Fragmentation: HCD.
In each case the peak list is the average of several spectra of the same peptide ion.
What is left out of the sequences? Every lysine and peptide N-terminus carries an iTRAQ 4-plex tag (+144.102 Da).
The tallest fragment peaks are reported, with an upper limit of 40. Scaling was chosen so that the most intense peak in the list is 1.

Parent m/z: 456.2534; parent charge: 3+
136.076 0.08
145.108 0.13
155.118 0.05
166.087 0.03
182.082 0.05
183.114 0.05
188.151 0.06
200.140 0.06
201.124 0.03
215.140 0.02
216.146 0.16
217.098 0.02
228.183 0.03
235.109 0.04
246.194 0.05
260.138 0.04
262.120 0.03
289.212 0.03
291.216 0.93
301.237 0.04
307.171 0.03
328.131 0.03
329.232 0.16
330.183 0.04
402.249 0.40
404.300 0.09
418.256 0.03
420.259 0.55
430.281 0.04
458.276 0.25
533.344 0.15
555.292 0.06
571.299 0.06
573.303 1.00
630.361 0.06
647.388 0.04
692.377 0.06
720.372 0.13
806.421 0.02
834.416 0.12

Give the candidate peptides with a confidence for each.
{"ALEDFNIEK": "high, 99%"}

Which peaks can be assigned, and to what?
145.108 cleaved tag
188.151 a1
216.146 b1
262.120 FN internal
291.216 y1
301.237 a2
329.232 b2
402.249 y2-18
420.259 y2
430.281 a3
458.276 b3
533.344 y3
555.292 b4-18
573.303 b4
630.361 y4-17
647.388 y4
692.377 a5
720.372 b5
806.421 a6
834.416 b6

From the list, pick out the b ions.
b1, b2, b3, b4, b5 and b6.